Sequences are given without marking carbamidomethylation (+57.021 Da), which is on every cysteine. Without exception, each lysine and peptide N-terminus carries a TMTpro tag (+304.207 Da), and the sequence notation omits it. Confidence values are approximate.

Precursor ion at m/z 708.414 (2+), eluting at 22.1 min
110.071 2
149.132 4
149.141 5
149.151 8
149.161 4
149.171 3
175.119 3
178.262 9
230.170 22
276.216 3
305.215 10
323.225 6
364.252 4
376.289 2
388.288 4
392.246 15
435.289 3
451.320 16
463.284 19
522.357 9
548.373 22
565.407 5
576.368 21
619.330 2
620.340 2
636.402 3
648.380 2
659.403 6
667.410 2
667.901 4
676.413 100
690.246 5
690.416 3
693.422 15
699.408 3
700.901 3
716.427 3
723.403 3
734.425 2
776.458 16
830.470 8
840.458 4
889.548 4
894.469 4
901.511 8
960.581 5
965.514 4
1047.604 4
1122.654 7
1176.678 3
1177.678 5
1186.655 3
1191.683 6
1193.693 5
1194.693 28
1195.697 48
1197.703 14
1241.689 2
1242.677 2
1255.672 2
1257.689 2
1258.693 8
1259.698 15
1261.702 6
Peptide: SAIM[Oxidation]GNAK 99%
PTMs: oxidation on M4
Calculated monoisotopic mass: 1414.8099 Da
Matched intensity: 53%
Cleavages seen: 7 of 7
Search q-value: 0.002
Measured neutral mass: 1414.813 Da
Peptide ends: one end was not made by the enzyme
Order taken from the database: none
Assignments:
305.215  whole tag
364.252  a1
392.246  b1
435.289  a2
451.320  y1
463.284  b2
522.357  y2
548.373  a3
576.368  b3
636.402  y3
659.403  b4-64
676.413  p-64^2
693.422  y4
699.408  p-18^2
716.427  b5-64
723.403  b4
776.458  y5-64
830.470  b6-64
840.458  y5
889.548  y6-64
894.469  b6
901.511  b7-64
960.581  y7-64
965.514  b7

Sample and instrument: Source species: Mus musculus. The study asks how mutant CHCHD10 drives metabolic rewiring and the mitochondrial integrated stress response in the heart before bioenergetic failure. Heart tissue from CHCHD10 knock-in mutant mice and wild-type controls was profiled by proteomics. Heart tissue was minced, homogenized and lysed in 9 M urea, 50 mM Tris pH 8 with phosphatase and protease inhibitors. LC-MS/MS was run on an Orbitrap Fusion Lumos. Recorded for this sample: material: heart. Proteolytic enzyme: trypsin. Instrument = Orbitrap Fusion Lumos; fragmentation = HCD.